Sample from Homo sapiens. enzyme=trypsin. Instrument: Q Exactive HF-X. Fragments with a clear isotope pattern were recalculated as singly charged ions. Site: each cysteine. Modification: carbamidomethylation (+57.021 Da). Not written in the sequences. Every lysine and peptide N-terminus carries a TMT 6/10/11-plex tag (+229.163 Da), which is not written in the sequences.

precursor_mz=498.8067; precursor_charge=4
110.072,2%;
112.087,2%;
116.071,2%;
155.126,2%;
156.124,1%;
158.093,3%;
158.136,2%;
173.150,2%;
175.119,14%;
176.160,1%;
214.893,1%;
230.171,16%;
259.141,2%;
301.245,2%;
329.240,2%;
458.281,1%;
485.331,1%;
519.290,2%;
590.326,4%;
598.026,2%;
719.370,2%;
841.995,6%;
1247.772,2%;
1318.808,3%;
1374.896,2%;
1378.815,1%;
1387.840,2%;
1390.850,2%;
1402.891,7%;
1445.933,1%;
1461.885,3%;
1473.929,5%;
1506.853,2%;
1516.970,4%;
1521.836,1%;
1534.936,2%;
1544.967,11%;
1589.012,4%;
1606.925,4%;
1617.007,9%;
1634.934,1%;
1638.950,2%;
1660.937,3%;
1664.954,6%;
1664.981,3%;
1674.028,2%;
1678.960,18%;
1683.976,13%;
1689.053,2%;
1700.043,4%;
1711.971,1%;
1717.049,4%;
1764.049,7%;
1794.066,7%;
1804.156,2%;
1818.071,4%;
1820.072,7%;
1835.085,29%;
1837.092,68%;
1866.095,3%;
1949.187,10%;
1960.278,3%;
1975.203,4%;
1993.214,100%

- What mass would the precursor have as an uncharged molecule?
  A neutral mass of 1991.198 Da follows from (m/z − 1.00728) × 4.

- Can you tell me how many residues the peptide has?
  12 residues in total.

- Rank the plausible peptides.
  VEKKTEAAATTR, 99%

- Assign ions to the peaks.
  230.171 → whole tag
175.119 → y1
1544.967 → b8
1402.891 → b6
1473.929 → b7
1717.049 → b10
590.326 → y6
1516.970 → a8
158.093 → y1-NH3
1689.053 → a10
1374.896 → a6
1534.936 → y10
112.087 → imm R-NH3
259.141 → y2-NH3
329.240 → b1
301.245 → a1
519.290 → y5
719.370 → y7
458.281 → b2
1445.933 → a7

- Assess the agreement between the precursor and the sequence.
  The theoretical value, m/z 498.8069, yields a relative error of -0.3 ppm.

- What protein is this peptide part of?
  Microtubule-associated protein 4 (MAP4, P27816), residues 956 to 967.